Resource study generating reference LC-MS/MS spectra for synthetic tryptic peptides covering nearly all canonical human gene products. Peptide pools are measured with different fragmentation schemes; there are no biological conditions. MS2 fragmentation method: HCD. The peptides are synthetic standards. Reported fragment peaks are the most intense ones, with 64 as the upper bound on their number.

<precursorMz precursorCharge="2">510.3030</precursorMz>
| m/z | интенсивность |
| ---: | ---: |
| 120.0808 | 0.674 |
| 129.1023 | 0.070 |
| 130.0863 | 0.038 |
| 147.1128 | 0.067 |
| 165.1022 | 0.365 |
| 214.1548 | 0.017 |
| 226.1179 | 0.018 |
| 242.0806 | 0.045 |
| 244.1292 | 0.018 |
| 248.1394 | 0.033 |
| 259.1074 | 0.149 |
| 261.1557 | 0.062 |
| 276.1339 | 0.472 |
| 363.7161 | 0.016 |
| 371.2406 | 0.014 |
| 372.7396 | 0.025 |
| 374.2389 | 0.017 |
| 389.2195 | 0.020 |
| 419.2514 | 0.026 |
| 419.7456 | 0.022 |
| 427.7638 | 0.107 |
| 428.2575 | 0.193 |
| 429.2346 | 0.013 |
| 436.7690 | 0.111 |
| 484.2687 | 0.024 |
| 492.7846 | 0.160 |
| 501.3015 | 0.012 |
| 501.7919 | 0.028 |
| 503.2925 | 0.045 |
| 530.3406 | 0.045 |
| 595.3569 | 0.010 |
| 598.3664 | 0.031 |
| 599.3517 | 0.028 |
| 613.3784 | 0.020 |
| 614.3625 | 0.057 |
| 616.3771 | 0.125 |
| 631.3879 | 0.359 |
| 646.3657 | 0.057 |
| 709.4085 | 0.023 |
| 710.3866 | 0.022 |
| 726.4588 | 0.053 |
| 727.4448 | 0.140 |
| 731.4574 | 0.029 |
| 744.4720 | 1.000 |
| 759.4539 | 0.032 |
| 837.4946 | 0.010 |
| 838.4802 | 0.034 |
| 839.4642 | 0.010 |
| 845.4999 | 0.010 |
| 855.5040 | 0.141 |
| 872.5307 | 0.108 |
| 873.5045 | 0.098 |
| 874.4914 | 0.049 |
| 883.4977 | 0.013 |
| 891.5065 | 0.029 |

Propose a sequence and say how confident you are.
FQITRINK
Match confidence: 99%
Next best: none

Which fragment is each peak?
{"Imm-F": 120.08, "y1-H2O": 129.10, "y1-NH3": 130.09, "y1": 147.11, "y2-NH3": 244.13, "a2": 248.14, "b2-NH3": 259.11, "y2": 261.16, "b2": 276.13, "internal ITR": 371.24, "y6^2+": 372.74, "y3": 374.24, "b3": 389.22, "y7-H2O^2+": 427.76, "y7-NH3^2+": 428.26, "y7^2+": 436.77, "prec-H2O^2+": 501.30, "prec-NH3^2+": 501.79, "y4": 530.34, "y5-H2O": 613.38, "y5-NH3": 614.36, "y5": 631.39, "b5": 646.37, "y6-H2O": 726.46, "y6-NH3": 727.44, "a6": 731.46, "y6": 744.47, "b6": 759.45, "y7-NH3": 855.50, "y7": 872.53}

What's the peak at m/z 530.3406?
Ion: y4. m/z: 530.3406. Corresponds to the last 4 residues (RINK), charge 1+.